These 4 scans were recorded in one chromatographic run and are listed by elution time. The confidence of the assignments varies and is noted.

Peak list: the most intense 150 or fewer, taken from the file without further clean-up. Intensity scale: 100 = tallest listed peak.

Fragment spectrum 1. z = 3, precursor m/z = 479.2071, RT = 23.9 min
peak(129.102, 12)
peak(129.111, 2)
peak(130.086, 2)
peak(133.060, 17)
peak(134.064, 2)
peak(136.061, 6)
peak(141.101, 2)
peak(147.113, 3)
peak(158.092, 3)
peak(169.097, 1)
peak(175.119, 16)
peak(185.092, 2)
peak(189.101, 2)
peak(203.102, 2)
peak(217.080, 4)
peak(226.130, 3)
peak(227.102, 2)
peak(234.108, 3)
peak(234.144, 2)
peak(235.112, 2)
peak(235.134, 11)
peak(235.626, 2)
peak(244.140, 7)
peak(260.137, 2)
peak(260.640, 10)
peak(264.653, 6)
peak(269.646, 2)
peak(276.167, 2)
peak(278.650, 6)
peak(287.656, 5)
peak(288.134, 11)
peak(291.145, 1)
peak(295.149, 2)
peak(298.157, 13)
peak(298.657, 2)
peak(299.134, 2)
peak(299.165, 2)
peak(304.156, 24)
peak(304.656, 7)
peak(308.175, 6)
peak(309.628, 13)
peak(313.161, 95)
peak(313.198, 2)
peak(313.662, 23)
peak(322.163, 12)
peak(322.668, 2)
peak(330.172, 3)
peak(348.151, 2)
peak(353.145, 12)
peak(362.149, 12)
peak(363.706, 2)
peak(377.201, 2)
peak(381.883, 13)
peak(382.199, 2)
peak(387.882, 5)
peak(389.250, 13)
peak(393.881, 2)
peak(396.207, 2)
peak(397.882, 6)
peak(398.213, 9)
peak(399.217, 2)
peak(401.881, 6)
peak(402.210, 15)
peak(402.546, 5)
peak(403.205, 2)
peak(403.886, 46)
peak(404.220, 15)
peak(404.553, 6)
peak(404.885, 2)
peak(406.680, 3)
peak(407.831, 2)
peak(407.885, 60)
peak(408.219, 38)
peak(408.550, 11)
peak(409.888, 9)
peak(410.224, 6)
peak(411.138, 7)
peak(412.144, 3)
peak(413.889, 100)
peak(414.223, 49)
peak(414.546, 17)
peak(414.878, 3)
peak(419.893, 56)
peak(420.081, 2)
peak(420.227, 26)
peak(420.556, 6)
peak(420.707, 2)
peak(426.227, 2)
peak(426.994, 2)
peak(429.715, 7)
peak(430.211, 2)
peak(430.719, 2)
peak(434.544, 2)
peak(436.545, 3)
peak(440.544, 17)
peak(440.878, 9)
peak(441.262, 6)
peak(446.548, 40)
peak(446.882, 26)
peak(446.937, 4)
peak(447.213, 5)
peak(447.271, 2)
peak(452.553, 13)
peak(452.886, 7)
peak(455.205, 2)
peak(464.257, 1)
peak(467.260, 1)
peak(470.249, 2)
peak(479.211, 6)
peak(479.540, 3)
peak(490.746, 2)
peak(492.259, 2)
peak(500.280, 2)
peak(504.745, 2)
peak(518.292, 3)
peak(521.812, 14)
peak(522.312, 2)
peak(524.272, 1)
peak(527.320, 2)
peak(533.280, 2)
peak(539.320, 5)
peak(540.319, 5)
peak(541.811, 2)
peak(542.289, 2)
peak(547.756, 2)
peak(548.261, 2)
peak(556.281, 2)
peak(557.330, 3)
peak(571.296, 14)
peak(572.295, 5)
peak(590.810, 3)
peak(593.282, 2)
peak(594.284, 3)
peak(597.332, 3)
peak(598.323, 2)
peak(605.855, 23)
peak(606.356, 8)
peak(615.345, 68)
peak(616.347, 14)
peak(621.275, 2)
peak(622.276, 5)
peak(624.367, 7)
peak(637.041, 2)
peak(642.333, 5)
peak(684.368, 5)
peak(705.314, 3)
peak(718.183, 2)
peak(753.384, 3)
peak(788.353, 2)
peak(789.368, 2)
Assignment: RSSRS(ph)S(ph)PELTR (0.60); alternatively RSS(ph)RSS(ph)PELTR (0.30)
Too few site-determining ions to place the modification firmly.
Peaks accounted for for the first candidate:
- y1-17, 158.092
- y1, 175.119
- b2-18, 226.130
- b4-18(2+), 235.134
- b4-17(2+), 235.626
- b2, 244.140
- y2, 276.167
- b5-98(2+), 278.650
- y5(2+), 308.175
- b3-18, 313.161
- b6-98(2+), 362.149
- y3, 389.250
- b6(2+), 411.138
- prec-98(3+), 446.548
- prec-98(3+) 13C, 446.882
- prec-98(3+) 13C2, 447.213
- b4-17, 470.249
- y4-18, 500.280
- y4, 518.292
- y9-98(2+), 547.756
- y9-98(2+) 13C, 548.261
- y5-18, 597.332
- y5-17, 598.323
- y5, 615.345
- y5 13C, 616.347
- y6-98, 684.368

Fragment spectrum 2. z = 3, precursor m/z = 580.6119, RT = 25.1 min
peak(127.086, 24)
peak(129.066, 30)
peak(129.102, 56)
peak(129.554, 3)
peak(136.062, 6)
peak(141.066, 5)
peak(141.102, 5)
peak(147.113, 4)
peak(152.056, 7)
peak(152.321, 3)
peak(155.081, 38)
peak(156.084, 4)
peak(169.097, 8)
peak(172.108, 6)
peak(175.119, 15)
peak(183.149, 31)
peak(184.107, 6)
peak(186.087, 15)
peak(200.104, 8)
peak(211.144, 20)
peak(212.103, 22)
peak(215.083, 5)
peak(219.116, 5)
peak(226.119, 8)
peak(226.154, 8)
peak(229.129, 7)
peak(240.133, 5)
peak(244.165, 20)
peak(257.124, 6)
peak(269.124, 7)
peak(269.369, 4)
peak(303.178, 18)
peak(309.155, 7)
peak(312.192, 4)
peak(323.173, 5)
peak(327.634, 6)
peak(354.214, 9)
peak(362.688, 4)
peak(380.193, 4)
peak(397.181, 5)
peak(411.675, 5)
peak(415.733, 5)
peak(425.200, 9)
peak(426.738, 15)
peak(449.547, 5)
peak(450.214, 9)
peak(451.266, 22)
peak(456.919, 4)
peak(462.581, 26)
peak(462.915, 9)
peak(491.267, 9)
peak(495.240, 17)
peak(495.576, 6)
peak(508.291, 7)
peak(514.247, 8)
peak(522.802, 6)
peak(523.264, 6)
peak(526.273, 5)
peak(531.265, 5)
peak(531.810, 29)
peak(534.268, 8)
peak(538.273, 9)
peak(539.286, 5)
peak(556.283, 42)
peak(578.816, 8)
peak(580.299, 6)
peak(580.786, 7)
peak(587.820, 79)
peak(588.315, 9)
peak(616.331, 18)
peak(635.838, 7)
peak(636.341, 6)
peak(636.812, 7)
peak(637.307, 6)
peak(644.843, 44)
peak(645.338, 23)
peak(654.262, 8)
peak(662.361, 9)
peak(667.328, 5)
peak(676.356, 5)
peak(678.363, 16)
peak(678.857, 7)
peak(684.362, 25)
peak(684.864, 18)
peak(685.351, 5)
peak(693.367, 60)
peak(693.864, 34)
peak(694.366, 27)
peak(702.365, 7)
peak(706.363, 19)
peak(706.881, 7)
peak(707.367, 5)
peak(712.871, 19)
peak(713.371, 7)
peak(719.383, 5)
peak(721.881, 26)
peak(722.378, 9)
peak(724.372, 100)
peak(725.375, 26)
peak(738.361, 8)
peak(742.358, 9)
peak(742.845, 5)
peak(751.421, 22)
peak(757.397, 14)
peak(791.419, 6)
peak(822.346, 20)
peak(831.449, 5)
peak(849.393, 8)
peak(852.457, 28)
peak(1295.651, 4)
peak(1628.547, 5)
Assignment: AGAGPGGPPQKPAPSS(ph)QR (0.65); alternatively AGAGPGGPPQKPAPS(ph)SQR (0.35)
Too few site-determining ions to place the modification firmly.
Peaks accounted for for the first candidate:
- internal GP-28, 127.086
- b2, 129.066
- internal PA-28, 141.102
- internal GP, 155.081
- internal GP 13C, 156.084
- internal PA, 169.097
- a3, 172.108
- y1, 175.119
- internal GAG, 186.087
- b3, 200.104
- internal GPG, 212.103
- internal PQ, 226.119
- internal KP, 226.154
- a4, 229.129
- b4, 257.124
- internal GPGG, 269.124
- y2, 303.178
- internal PGGP, 309.155
- internal PPQ, 323.173
- y5(2+), 327.634
- internal PQK, 354.214
- y7-98(2+), 362.688
- internal GPPQ, 380.193
- y7(2+), 411.675
- y8-98(2+), 426.738
- b7-18, 450.214
- internal PPQK, 451.266
- y15(3+), 514.247
- internal PGGPPQ, 534.268
- y5-98, 556.283
- y11-98(2+), 587.820
- y12-98(2+), 616.331
- b15(2+), 635.838
- b15(2+) 13C, 636.341
- y11(2+), 636.812
- y13-98(2+), 644.843
- y5, 654.262
- y14-98(2+), 693.367
- y14-98(2+) 13C, 693.864
- y14-98(2+) 13C2, 694.366
- y15-98(2+), 721.881
- y15-98(2+) 13C, 722.378
- y7-98, 724.372
- y7-98 13C, 725.375
- y14(2+), 742.358
- y16-98(2+), 757.397
- y7, 822.346

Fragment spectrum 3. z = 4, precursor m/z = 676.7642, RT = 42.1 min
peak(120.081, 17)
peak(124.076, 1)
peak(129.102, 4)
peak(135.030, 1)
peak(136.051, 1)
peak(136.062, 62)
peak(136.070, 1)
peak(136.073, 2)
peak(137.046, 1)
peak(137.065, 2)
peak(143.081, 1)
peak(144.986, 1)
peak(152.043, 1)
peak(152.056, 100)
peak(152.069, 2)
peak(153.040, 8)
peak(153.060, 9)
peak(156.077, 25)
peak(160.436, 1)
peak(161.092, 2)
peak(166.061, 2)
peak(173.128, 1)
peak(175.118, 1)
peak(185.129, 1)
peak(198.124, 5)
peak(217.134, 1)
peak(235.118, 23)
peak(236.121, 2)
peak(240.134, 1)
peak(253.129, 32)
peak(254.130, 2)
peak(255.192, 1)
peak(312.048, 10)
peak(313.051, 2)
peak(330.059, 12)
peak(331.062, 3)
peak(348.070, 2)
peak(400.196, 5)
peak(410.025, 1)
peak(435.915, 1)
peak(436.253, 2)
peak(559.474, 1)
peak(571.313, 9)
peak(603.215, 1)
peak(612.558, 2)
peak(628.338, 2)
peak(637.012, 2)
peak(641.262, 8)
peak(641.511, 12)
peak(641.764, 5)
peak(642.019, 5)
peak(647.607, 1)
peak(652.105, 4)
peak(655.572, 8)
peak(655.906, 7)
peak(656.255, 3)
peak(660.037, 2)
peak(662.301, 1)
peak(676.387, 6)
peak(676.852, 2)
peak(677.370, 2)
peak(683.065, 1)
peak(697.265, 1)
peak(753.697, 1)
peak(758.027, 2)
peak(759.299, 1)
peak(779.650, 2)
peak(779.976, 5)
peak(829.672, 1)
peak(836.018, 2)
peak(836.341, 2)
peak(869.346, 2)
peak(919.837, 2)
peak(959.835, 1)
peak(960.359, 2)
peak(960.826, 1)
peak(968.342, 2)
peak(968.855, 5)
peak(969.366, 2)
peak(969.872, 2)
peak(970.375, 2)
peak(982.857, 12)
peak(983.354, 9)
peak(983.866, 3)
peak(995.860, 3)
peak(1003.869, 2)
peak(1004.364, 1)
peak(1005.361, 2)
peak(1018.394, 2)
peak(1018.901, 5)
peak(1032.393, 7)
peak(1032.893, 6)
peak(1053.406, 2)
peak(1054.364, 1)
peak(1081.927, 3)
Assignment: none found

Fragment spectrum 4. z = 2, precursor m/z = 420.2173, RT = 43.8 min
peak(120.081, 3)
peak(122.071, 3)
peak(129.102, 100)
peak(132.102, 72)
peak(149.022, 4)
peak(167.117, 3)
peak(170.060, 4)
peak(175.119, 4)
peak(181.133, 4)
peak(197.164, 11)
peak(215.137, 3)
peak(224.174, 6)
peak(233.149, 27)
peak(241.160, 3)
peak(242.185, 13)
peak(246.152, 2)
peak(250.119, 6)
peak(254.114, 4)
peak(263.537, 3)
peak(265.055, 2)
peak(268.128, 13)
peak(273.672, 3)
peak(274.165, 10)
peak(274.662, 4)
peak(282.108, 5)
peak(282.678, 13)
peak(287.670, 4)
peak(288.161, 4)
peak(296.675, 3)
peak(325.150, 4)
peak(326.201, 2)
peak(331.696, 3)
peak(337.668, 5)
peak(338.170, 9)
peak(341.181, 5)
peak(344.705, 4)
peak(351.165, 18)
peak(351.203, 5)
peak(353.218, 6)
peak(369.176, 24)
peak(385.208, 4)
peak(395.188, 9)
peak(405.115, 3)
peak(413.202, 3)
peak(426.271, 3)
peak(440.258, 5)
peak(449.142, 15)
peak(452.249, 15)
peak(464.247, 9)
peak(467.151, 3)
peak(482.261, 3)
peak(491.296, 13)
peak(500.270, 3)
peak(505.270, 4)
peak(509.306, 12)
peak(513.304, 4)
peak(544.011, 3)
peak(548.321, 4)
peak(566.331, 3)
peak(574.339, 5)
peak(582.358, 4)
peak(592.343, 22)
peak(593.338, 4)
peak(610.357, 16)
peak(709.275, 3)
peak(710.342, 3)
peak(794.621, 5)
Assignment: KLPST(ph)TL (0.65); alternatively KLPS(ph)TTL (0.30)
Too few site-determining ions to place the modification firmly.
Peaks accounted for for the first candidate:
- y1, 132.102
- y2-18, 215.137
- b2-18, 224.174
- y2, 233.149
- b2, 242.185
- b4, 426.271
- internal PST(ph)T, 467.151
- y5-98, 500.270
- b5-98, 509.306
- b6-98, 610.357

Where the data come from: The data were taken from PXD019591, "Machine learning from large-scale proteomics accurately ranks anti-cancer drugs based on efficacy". Species sampled: Homo sapiens. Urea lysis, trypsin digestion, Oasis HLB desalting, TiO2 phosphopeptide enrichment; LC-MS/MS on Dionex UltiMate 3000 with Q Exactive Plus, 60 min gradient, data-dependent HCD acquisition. Sample conditions: material: cancer cell line. Protease used: trypsin. The instrument was Q Exactive Plus, and the fragmentation method was HCD.